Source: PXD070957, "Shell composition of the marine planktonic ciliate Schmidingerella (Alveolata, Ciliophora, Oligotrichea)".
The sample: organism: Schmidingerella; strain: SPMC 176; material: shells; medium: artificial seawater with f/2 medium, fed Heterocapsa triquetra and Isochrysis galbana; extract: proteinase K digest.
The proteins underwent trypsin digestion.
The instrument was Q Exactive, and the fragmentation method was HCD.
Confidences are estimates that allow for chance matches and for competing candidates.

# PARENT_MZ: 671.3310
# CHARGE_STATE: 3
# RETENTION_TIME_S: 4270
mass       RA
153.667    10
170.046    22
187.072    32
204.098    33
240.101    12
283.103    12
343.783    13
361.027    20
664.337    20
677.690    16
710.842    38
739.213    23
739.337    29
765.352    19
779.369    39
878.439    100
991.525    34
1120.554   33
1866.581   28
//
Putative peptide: LGEHNIDVLEGNEQFINA - 0.90
Mods: none
Molecular formula: C87H134N24O31
Monoisotopic mass: 2010.9647 Da
Matched intensity: 62%
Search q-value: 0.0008
Precursor neutral mass: 2010.971 Da
Termini: one end was not made by the enzyme
Fragment ions: 204.098: y2+, 664.337: b6+, 779.369: b7+, 878.439: b8+, 991.525: b9+, 1120.554: b10+, 710.842: b13++, 187.072: y2-NH3+